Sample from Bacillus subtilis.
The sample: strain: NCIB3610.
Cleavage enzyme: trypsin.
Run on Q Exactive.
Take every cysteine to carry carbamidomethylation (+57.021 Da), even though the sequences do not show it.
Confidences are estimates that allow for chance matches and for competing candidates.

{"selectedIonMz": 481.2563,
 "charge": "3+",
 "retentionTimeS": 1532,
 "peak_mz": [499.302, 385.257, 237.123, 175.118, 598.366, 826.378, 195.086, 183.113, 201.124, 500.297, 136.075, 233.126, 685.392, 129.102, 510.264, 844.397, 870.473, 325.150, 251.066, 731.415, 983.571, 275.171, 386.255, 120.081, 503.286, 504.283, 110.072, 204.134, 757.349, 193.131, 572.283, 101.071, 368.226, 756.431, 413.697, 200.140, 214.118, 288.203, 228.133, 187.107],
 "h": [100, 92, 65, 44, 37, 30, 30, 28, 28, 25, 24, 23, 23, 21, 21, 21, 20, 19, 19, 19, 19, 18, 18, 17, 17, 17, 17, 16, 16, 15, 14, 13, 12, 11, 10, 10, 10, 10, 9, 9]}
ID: TYGHLNASVNPLR (very strong)
PTMs: none | Elemental formula: C63H100N20O19 | Monoisotopic mass: 1440.7474 Da | Precursor mass error: -0.2 ppm | Share of listed intensity explained: 67% | Cleavages seen: 9 of 12 | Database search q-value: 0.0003 | Species: Bacillus subtilis | Measured neutral mass: 1440.747 Da
Annotated peaks:
175.118,y1
288.203,y2
385.257,y3
193.131,y3++
499.302,y4
598.366,y5
685.392,y6
756.431,y7
870.473,y8
983.571,y9
572.283,b5
757.349,b7
844.397,b8
368.226,y3-NH3
826.378,b8-H2O
413.697,b8-H2O++
237.123,a2
187.107,SV internal
195.086,GH internal
200.140,LN-CO internal
214.118,VN internal
228.133,LN internal
110.072,imm. H
136.075,imm. Y